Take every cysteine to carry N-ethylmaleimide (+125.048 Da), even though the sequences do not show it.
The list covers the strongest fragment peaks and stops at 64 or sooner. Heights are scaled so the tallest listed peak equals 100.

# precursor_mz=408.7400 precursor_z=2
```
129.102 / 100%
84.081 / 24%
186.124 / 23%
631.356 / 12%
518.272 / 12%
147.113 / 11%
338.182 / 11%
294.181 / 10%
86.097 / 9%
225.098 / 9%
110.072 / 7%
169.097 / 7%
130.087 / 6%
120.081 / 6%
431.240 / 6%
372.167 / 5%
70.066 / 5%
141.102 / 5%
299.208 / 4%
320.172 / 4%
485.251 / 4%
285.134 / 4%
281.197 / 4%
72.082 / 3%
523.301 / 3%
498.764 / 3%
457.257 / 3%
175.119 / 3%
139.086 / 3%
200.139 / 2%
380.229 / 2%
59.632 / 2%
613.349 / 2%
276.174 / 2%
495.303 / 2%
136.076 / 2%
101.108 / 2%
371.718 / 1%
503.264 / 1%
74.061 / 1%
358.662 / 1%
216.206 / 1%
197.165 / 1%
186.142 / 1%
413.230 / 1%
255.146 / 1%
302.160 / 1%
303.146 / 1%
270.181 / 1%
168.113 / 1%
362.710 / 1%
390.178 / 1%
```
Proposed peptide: GKISHFK
Est. probability: 99%
Modifications: none | Chemical formula: C38H61N11O9 | Bonds covered: 6 of 6
Annotation:
immonium K-NH3: 84.081
immonium L/I: 86.097
immonium K: 101.108
immonium H: 110.072
immonium F: 120.081
y1-H2O: 129.102
y1-NH3: 130.087
y1: 147.113
b2-H2O: 168.113
b2-NH3: 169.097
b2: 186.124
b3-H2O: 281.197
y2: 294.181
b3: 299.208
ISH-H2O internal: 320.172
ISH internal: 338.182
y6-NH3^2: 371.718
SHF internal: 372.167
y6^2: 380.229
y3-H2O: 413.230
y3: 431.240
ISHF internal: 485.251
a5: 495.303
y4: 518.272
b5: 523.301
y5-H2O: 613.349
y5: 631.356

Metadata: Sample: Rattus norvegicus. Digestion protease: trypsin. The experiment used Q Exactive HF as its mass spectrometer.